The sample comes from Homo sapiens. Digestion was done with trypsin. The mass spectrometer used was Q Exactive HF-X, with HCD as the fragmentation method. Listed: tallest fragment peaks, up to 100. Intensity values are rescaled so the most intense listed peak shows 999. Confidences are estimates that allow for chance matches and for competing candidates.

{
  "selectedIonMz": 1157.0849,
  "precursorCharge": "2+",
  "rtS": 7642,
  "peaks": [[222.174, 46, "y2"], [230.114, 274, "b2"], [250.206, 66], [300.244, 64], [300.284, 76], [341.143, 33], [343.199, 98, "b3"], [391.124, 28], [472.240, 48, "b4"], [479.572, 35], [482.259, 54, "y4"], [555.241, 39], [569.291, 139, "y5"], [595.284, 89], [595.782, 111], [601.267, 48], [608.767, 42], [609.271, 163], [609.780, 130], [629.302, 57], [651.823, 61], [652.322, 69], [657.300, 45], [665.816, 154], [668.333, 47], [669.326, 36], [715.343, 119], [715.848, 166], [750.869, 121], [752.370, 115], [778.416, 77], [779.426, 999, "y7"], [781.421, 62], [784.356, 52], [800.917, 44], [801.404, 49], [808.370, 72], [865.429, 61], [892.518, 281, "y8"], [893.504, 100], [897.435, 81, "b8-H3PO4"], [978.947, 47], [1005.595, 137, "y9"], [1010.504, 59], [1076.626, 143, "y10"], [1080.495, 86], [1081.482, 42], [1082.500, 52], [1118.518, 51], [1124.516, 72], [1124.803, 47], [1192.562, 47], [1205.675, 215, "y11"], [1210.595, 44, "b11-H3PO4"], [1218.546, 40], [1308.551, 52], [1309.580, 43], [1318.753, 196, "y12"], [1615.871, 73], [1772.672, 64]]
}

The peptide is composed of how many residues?
The peptide has 20 residues.

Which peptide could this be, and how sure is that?
TQLEQDS[+79.9663]IIEALLPLSMEAK[+4.0251]
Posterior probability: 99%
Other contenders: nothing close